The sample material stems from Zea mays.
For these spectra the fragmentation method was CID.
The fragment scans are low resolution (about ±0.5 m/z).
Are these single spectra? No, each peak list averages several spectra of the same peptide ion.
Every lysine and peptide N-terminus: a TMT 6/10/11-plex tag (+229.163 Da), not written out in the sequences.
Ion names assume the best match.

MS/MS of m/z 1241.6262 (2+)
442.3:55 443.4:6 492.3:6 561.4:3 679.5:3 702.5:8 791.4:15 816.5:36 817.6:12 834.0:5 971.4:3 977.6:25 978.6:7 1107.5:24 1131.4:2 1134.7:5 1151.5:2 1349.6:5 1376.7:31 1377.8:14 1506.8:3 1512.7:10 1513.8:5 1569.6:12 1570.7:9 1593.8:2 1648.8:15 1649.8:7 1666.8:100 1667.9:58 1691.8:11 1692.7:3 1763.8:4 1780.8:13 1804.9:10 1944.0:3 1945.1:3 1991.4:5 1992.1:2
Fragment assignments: 492.3 -> y4, 791.4 -> y6 +LW, 977.6 -> y8 +SV, 1349.6 -> y11 +QDE, 1512.7 -> y12 +Y, 1569.6 -> y13 +G, 1666.8 -> y14 +P, 834.0 -> y14++, 1780.8 -> y15 +N, 1944.0 -> y16 +Y, 442.3 -> b2 +LV, 702.5 -> b4 +PY, 816.5 -> b5 +N, 1376.7 -> b10, 1691.8 -> b13 +ESV, 1804.9 -> b14 +L, 1648.8 -> y14-H2O, 1763.8 -> y15-NH3, 443.4 -> b2 isotope, 817.6 -> b5 isotope, 978.6 -> y8 isotope, 1377.8 -> b10 isotope, 1513.8 -> y12 isotope, 1570.7 -> y13 isotope, 1667.9 -> y14 isotope, 1692.7 -> b13 isotope, 1945.1 -> y16 isotope
Likeliest peptide: LVPYNPGYQDESVLWTESR
Match confidence: 99%
Formula: C110[13C]4H169N26[15N]O35; Calculated mass: 2481.2379 Da; Intensity explained: 89%; Bond coverage: 12 of 18